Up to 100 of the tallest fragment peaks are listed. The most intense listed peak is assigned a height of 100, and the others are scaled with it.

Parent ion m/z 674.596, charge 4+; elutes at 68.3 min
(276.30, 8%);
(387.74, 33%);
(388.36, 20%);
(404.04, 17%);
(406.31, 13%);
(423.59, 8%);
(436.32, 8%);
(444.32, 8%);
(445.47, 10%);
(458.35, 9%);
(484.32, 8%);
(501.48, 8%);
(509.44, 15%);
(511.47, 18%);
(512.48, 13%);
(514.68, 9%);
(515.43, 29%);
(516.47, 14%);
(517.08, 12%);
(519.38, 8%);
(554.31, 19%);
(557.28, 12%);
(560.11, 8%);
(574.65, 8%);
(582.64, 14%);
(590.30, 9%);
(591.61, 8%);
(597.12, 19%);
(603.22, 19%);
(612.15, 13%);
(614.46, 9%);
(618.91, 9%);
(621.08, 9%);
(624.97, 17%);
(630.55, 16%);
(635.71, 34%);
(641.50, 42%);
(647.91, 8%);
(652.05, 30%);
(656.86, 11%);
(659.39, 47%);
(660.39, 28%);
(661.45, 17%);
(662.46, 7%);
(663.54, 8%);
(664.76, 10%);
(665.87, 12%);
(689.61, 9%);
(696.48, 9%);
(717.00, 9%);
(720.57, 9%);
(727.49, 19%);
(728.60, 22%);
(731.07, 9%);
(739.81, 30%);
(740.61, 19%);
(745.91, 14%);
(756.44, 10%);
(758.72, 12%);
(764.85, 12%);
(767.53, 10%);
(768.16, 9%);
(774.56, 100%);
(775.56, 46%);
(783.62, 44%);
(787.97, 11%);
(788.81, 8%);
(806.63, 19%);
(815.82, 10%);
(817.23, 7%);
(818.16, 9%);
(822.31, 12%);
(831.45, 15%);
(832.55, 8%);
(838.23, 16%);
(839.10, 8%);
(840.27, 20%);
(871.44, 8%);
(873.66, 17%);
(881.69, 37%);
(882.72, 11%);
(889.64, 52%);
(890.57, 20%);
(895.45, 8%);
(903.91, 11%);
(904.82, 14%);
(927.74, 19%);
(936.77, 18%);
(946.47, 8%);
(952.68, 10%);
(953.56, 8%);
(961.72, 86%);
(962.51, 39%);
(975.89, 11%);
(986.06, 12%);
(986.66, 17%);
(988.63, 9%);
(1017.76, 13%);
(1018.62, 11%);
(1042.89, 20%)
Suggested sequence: PFAPVFFQSDDKVSLQDPSALATSK
Est. probability: 99%
Modifications: none
Elemental formula: C123H187N29O39
Calculated mass: 2694.3541 Da
Intensity explained: 36%
Cleavages seen: 11 of 24
Protein match: Microtubule-associated protein 2 (Map2, P20357)
Residues: 338-362
Protein's organism: Mus musculus
Precursor neutral mass: 2694.355 Da
Matched peaks: 387.74 = y_8++; 406.31 = y_4; 484.32 = a_5; 501.48 = y_5-H2O; 519.38 = y_5; 590.30 = y_6; 641.50 = b_6-H2O; 739.81 = b_13++; 774.56 = y_8; 775.56 = y_8 isotope; 783.62 = b_14++; 806.63 = b_7; 838.23 = y_16++; 840.27 = b_15++; 871.44 = y_9-H2O; 881.69 = y_17++; 889.64 = y_9; 890.57 = y_9 isotope; 961.72 = b_17++; 1017.76 = y_10

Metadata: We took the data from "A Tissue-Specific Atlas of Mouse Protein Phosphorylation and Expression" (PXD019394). The sample comes from Mus musculus. Sample details: run type: fraction series; material: brain; extract: whole proteome, in-gel tryptic digest; fraction: 2. Protease: trypsin. The instrument was LTQ Orbitrap, and the fragmentation method was CID. MS2 resolution: low (0.5 m/z tolerance).